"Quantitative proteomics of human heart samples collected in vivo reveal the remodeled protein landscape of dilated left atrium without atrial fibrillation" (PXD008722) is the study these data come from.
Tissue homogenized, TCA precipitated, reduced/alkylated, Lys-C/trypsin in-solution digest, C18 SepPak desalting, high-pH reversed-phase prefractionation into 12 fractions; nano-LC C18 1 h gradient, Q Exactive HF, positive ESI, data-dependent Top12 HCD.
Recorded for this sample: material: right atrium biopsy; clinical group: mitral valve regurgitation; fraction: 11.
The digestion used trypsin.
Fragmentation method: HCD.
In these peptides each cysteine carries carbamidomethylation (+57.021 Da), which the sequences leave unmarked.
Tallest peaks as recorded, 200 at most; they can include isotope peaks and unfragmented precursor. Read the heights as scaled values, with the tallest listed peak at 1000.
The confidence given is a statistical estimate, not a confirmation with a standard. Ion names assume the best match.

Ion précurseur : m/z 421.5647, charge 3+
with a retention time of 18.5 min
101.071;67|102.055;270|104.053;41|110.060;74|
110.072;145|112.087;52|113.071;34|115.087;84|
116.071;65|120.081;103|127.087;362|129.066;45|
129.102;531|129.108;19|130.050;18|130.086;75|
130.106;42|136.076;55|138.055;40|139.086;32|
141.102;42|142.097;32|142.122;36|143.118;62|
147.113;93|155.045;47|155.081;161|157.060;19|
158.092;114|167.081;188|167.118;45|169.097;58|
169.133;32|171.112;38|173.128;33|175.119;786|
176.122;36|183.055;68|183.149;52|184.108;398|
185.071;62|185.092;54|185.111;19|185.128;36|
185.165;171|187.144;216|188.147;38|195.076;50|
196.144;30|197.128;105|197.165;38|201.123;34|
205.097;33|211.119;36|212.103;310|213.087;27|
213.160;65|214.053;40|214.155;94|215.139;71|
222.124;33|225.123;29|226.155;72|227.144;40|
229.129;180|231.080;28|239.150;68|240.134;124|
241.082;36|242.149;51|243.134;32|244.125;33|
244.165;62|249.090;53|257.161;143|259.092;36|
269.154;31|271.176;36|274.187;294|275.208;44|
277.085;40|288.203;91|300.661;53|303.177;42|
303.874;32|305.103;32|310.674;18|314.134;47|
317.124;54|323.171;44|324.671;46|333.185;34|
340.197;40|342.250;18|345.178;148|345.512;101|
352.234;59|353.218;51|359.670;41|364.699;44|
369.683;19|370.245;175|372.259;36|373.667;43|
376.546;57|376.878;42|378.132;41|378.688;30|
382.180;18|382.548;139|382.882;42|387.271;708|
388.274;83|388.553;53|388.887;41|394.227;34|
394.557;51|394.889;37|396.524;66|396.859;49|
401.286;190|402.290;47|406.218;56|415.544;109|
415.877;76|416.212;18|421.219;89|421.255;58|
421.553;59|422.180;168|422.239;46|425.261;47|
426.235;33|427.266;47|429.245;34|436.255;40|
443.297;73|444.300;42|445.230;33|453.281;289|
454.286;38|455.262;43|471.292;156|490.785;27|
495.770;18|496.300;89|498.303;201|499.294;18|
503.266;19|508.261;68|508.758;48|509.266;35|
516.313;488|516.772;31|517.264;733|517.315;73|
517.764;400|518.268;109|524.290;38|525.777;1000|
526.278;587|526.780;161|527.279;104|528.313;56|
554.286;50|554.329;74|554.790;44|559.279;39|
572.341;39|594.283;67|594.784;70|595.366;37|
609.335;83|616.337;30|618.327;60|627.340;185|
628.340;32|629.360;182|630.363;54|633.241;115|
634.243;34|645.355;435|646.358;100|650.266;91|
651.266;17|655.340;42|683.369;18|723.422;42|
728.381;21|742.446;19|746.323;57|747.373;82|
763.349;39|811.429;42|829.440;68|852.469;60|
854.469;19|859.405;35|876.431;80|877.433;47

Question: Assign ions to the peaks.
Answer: 175.119 -> y_1 | 274.187 -> y_2 | 387.271 -> y_3 | 516.313 -> y_4 | 645.355 -> y_5 | 257.161 -> b_2 | 370.245 -> b_3 | 471.292 -> b_4 | 618.327 -> b_5 | 747.373 -> b_6 | 158.092 -> y_1-NH3 | 498.303 -> y_4-H2O | 627.340 -> y_5-H2O | 829.440 -> y_7-CH4SO | 559.279 -> y_9-NH3 2+ | 239.150 -> b_2-H2O | 240.134 -> b_2-NH3 | 120.081 -> b_2-H2O 2+ | 352.234 -> b_3-H2O | 353.218 -> b_3-NH3 | 453.281 -> b_4-H2O | 227.144 -> b_4-H2O 2+ | 554.329 -> b_5-CH4SO | 300.661 -> b_5-H2O 2+ | 683.369 -> b_6-CH4SO | 342.250 -> a_3 | 443.297 -> a_4 | 378.132 -> TM[+15.9949]E internal | 101.071 -> immonium Q | 102.055 -> immonium E | 104.053 -> immonium M | 112.087 -> immonium R-NH3 | 176.122 -> y_1 isotope | 388.274 -> y_3 isotope | 444.300 -> a_4 isotope | 454.286 -> b_4-H2O isotope | 517.315 -> y_4 isotope | 628.340 -> y_5-H2O isotope | 646.358 -> y_5 isotope

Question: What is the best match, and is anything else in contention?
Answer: KQITM[+15.9949]EELVR
Certainty: 0.99